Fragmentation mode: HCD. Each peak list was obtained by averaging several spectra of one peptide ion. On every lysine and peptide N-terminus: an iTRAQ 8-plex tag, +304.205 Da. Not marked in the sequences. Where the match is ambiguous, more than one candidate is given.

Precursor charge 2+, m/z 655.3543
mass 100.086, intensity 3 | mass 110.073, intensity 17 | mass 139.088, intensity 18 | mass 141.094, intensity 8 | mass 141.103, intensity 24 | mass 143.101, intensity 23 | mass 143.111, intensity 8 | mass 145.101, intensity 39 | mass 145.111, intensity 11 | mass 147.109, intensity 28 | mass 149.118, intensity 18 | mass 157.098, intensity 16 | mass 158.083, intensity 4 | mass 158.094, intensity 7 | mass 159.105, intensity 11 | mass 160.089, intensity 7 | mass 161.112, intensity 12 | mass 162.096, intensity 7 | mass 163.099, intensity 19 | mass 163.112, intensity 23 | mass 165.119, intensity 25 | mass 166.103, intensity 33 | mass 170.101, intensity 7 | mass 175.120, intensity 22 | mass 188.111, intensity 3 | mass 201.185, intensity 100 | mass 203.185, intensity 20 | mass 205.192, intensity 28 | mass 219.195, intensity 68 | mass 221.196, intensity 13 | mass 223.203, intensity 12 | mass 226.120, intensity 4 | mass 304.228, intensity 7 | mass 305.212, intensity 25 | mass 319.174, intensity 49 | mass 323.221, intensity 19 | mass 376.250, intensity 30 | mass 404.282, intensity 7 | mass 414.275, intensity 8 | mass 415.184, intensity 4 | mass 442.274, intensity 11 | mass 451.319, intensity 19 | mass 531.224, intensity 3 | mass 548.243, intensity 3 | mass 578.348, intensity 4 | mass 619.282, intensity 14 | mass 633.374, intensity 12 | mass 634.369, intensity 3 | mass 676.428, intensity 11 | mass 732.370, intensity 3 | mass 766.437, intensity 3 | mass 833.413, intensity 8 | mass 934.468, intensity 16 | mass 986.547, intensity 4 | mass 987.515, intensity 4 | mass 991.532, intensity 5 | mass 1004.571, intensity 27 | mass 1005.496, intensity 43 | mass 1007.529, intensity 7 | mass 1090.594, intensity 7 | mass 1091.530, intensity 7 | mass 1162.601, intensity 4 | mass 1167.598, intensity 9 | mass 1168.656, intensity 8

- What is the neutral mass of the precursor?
  1308.694 Da, i.e. (m/z − 1.00728) × 2.

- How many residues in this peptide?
  The peptide has 11 residues.

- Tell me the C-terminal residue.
  R, arginine.

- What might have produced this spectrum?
  * ATTIAGGDGSR [99%]

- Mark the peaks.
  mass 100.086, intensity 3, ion unassigned | mass 110.073, intensity 17, ion unassigned | mass 139.088, intensity 18, ion unassigned | mass 141.094, intensity 8, ion unassigned | mass 141.103, intensity 24, ion unassigned | mass 143.101, intensity 23, ion unassigned | mass 143.111, intensity 8, ion unassigned | mass 145.101, intensity 39, ion unassigned | mass 145.111, intensity 11, ion unassigned | mass 147.109, intensity 28, ion unassigned | mass 149.118, intensity 18, ion unassigned | mass 157.098, intensity 16, ion unassigned | mass 158.083, intensity 4, ion unassigned | mass 158.094, intensity 7, ion y1-NH3 | mass 159.105, intensity 11, ion unassigned | mass 160.089, intensity 7, ion unassigned | mass 161.112, intensity 12, ion unassigned | mass 162.096, intensity 7, ion unassigned | mass 163.099, intensity 19, ion unassigned | mass 163.112, intensity 23, ion unassigned | mass 165.119, intensity 25, ion unassigned | mass 166.103, intensity 33, ion unassigned | mass 170.101, intensity 7, ion unassigned | mass 175.120, intensity 22, ion y1 | mass 188.111, intensity 3, ion unassigned | mass 201.185, intensity 100, ion unassigned | mass 203.185, intensity 20, ion unassigned | mass 205.192, intensity 28, ion unassigned | mass 219.195, intensity 68, ion unassigned | mass 221.196, intensity 13, ion unassigned | mass 223.203, intensity 12, ion unassigned | mass 226.120, intensity 4, ion unassigned | mass 304.228, intensity 7, ion unassigned | mass 305.212, intensity 25, ion tag ion | mass 319.174, intensity 49, ion y3 | mass 323.221, intensity 19, ion unassigned | mass 376.250, intensity 30, ion b1 | mass 404.282, intensity 7, ion unassigned | mass 414.275, intensity 8, ion unassigned | mass 415.184, intensity 4, ion unassigned | mass 442.274, intensity 11, ion unassigned | mass 451.319, intensity 19, ion unassigned | mass 531.224, intensity 3, ion y6-NH3 | mass 548.243, intensity 3, ion y6 | mass 578.348, intensity 4, ion b3 | mass 619.282, intensity 14, ion y7 | mass 633.374, intensity 12, ion unassigned | mass 634.369, intensity 3, ion unassigned | mass 676.428, intensity 11, ion unassigned | mass 732.370, intensity 3, ion y8 | mass 766.437, intensity 3, ion unassigned | mass 833.413, intensity 8, ion y9 | mass 934.468, intensity 16, ion y10 | mass 986.547, intensity 4, ion unassigned | mass 987.515, intensity 4, ion unassigned | mass 991.532, intensity 5, ion b8 | mass 1004.571, intensity 27, ion unassigned | mass 1005.496, intensity 43, ion unassigned | mass 1007.529, intensity 7, ion unassigned | mass 1090.594, intensity 7, ion unassigned | mass 1091.530, intensity 7, ion unassigned | mass 1162.601, intensity 4, ion unassigned | mass 1167.598, intensity 9, ion unassigned | mass 1168.656, intensity 8, ion unassigned

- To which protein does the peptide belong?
  NAD(P)H dehydrogenase (quinone) (wrbA, P0A8G6), residues 162 to 172.

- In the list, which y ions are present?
  y1, y3, y6, y7, y8, y9 and y10.

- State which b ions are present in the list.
  b1, b3 and b8.